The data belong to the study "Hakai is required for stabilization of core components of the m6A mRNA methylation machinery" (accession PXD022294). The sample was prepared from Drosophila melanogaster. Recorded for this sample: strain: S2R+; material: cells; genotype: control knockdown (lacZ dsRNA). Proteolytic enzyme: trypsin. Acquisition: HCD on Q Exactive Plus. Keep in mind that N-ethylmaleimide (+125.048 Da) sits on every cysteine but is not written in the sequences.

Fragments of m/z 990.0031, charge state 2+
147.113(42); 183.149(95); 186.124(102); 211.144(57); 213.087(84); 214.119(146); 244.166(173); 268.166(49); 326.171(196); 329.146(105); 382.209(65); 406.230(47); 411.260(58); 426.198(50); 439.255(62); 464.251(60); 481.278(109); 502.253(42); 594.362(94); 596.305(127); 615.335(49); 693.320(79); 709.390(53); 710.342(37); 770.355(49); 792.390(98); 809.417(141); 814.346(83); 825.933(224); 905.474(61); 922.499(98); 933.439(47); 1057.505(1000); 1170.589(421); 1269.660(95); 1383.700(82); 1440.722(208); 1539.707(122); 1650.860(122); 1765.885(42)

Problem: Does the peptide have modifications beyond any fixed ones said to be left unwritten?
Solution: No reportable modification.

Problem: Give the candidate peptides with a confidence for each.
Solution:
#1 NVDPLGNVIPTEDIEEPK | secure

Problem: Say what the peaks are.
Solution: {"147.113": "y1", "183.149": "int PL-CO", "186.124": "a2", "211.144": "int PL", "213.087": "int DP", "214.119": "b2", "244.166": "y2", "268.166": "int PLG", "326.171": "int DPL", "329.146": "b3", "382.209": "int PLGN", "411.260": "int VIPT", "426.198": "b4", "481.278": "int PLGNV", "502.253": "y4", "594.362": "int PLGNVI", "596.305": "b6", "615.335": "y5", "693.320": "b7-NH3", "710.342": "b7", "792.390": "b8-NH3", "809.417": "b8", "825.933": "y15(2+)", "905.474": "b9-NH3", "922.499": "b9", "1057.505": "y9", "1170.589": "y10", "1269.660": "y11", "1383.700": "y12", "1440.722": "y13", "1650.860": "y15", "1765.885": "y16"}

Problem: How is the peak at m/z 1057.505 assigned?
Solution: m/z 1057.505 corresponds to y9, i.e. the last 9 residues (PTEDIEEPK), charge 1+.

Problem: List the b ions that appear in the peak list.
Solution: b2, b3, b4, b6, b7, b8 and b9.

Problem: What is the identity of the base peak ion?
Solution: The ion y9 accounts for m/z 1057.505: the last 9 residues (PTEDIEEPK), charge 1+.

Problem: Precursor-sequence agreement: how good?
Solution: Calculated m/z: 990.0020; error: +1.1 ppm.